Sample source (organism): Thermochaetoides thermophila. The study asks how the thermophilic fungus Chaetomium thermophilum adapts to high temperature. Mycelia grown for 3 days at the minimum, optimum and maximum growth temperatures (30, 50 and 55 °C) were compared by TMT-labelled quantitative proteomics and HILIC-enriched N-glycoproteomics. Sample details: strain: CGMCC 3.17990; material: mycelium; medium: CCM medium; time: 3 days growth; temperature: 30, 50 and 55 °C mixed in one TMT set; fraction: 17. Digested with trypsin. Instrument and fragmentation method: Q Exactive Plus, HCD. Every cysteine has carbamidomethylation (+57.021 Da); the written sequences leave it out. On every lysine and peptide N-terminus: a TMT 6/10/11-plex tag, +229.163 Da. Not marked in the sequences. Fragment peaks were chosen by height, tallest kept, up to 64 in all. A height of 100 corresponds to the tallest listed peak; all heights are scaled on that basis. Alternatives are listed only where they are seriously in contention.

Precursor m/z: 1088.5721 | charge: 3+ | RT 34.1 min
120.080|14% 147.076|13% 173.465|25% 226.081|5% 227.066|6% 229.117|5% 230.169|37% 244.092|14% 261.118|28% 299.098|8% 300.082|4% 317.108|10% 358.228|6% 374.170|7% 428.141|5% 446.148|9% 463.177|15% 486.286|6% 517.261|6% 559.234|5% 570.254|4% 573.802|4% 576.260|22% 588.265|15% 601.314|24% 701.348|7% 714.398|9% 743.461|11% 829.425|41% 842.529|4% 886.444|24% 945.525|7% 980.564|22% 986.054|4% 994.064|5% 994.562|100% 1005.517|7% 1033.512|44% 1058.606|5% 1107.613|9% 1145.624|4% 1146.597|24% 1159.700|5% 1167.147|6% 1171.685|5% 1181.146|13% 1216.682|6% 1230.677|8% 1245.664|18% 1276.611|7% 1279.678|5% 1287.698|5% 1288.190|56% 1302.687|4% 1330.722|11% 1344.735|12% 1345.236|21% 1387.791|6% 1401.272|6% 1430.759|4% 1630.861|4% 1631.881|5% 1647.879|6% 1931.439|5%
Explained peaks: y1 +Q = 147.08 | y2 +N = 261.12 | y4 +N(+0.98)S = 463.18 | y5 +I = 576.26 | y11 = 1276.61 | b1 +Q = 358.23 | b2 +Q = 486.29 | b3 +D = 601.31 | b4 +I = 714.40 | b5 +D = 829.43 | b6 +G = 886.44 | b7 +F = 1033.51 | b8 +L = 1146.60 | b9 +V = 1245.66 | b10 +G = 1302.69 | b14 = 1630.86 | b15^2+ +K = 994.56 | b17^2+ +PE = 1107.61 | b18^2+ +F = 1181.15 | b19^2+ +V = 1230.68 | b20^2+ +D = 1288.19 | b21^2+ +I = 1344.74 | b22^2+ +I = 1401.27 | y2-NH3 = 244.09 | y4-NH3 = 446.15 | y5-NH3 = 559.23 | b15-NH3^2+ = 986.05 | b20-NH3^2+ = 1279.68 | a7 = 1005.52 | internal DI = 229.12 | internal N(+0.98)SN-H2O = 299.10 | internal N(+0.98)SN = 317.11 | internal PEF = 374.17 | internal PEFVD = 588.27 | internal PEFVDI = 701.35 | imm. F = 120.08 | intact tag = 230.17 | b21^2+ isotope = 1345.24
Assignment: QQDIDGFLVGGASLKPEFVDIIN(+0.98)SNQ
Reliability: 80%
Other contenders: QQDIDGFLVGGASLKPEFVDIINSN(+0.98)Q (10%)
Too few site-determining ions to place the modification firmly.
Source protein: Triosephosphate isomerase (CTHT_0025650, G0S613) | Location: 225-250 | Observed mass: 3262.694 Da